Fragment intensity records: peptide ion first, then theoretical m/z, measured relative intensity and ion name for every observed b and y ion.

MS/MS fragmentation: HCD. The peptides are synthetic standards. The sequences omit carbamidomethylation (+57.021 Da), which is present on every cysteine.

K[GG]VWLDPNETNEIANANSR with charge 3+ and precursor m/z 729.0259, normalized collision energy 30
175.119:60 y1
262.151:30 y2
342.214:170 b2
376.194:80 y3
447.231:120 y4
484.253:10 b7++
528.293:120 b3
548.775:50 b8++
561.274:360 y5
599.299:30 b9++
632.311:1000 y6
641.377:140 b4
715.337:50 y13++
720.841:80 b11++
745.395:420 y7
756.404:280 b5
853.457:20 b6
874.438:200 y8
967.500:60 b7
988.481:210 y9
1089.528:100 y10
1096.542:60 b8
1197.590:30 b9
1218.571:20 y11
1311.633:20 b10
1440.675:30 b11

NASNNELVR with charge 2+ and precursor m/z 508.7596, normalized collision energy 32
175.119:220 y1
186.087:140 b2
273.119:20 b3
274.187:80 y2
387.271:90 y3
516.314:70 y4
630.357:150 y5
744.400:310 y6
831.432:1000 y7
842.400:20 b8
902.469:80 y8

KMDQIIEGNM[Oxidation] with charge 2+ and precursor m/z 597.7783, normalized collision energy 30
166.053:1000 y1
260.143:50 b2
280.096:290 y2
337.118:340 y3
365.202:50 b6++
429.723:50 b7++
466.160:230 y4
503.228:120 b4
515.255:20 b9++
579.244:190 y5
616.312:680 b5
692.328:50 y6
729.396:730 b6
858.439:380 b7
915.460:140 b8
1029.503:200 b9